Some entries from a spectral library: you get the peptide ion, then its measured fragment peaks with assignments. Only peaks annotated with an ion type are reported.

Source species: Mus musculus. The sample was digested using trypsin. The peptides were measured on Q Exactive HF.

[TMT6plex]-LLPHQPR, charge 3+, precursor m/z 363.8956
456.34 100 [b2]
343.25 99 [b1]
230.17 71 [cleaved tag]
175.12 50 [y1]
315.26 41 [a1]
272.17 34 [y2]
537.29 19 [y4]
158.09 16 [y1-17]
266.12 14 [internal HQ]
400.23 13 [y3]
428.34 12 [a2]
235.12 11 [internal PH]
383.20 11 [y3-17]
634.34 9 [y5]
255.15 8 [y2-17]
382.22 8 [y3-18]
269.15 5 [y4^2+]
207.12 4 [internal PH-28]
553.39 3 [b3]
P(correct): 99%

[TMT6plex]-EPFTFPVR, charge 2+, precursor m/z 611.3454
230.17 100 [cleaved tag]
863.48 35 [y7]
120.08 33 [imm(F)]
175.12 31 [y1]
359.21 30 [b1]
331.22 26 [a1]
354.21 22 [y3-17]
704.38 16 [b4]
328.17 12 [internal PFT-18]
346.18 10 [internal PFT]
603.33 10 [b3]
686.37 10 [b4-18]
371.24 9 [y3]
851.45 8 [b5]
158.09 5 [y1-17]
823.46 5 [a5]
456.27 5 [b2]
575.34 5 [a3]
676.39 5 [a4]
518.31 4 [y4]
619.36 4 [y5]
501.28 4 [y4-17]
257.16 4 [y2-17]
833.44 3 [b5-18]
P(correct): 99%